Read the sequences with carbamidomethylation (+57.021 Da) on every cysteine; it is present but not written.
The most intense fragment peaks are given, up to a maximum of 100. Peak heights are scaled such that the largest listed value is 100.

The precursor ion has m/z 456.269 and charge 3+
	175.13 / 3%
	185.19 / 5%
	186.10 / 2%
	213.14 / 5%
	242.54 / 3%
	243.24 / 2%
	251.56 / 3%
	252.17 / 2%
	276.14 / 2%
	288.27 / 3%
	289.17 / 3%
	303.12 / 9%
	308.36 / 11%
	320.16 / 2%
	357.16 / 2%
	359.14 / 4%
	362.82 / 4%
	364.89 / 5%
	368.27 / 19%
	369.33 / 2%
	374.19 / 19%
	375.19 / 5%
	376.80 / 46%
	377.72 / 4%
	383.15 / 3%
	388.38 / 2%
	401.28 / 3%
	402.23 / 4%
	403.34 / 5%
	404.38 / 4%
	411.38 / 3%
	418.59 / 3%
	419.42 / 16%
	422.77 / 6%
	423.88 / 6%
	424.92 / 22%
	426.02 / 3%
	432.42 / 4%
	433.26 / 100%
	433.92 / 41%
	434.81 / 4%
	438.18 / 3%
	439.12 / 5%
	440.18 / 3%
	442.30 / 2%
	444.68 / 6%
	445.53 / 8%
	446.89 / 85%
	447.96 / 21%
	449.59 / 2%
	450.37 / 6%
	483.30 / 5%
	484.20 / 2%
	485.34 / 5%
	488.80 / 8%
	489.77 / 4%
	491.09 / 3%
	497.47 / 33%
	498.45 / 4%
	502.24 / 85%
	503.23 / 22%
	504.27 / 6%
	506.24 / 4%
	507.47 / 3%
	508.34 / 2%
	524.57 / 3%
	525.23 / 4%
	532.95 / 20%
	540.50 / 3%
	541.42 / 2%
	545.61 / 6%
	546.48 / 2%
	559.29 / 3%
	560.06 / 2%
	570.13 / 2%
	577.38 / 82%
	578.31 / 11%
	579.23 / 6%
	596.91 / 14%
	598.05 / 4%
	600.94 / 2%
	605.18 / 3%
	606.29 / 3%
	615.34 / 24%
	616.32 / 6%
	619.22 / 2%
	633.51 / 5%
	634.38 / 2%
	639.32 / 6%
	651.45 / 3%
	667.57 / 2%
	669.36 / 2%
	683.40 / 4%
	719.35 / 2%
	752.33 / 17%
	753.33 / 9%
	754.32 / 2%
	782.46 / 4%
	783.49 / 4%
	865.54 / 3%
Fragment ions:
* 175.13 = y1+
* 303.12 = y2+
* 374.19 = y3+
* 502.24 = y4+
* 615.34 = y5+
* 308.36 = y5++
* 525.23 = b5+
* 639.32 = b6+
* 752.33 = b7+
* 376.80 = b7++
* 865.54 = b8+
* 433.26 = b8++
* 497.47 = b9++
* 532.95 = b10++
* 596.91 = b11++
* 375.19 = y3+ M+1
* 503.23 = y4+ M+1
* 616.32 = y5+ M+1
* 753.33 = b7+ M+1
Candidate: SRLPANLLQAQR [99%]
Mods: none
Chemical formula: C58H103N21O17
Order not shown by the fragments: S1-A5

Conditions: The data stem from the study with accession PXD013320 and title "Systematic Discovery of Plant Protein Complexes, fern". The biological material was derived from Ceratopteris richardii. Recorded for this sample: run type: fraction series; material: frond extract; extract: native extract, size exclusion chromatography. Protease used: trypsin. Mass spectrometer: Orbitrap Fusion. Expect fragment mass errors of up to 0.5 m/z.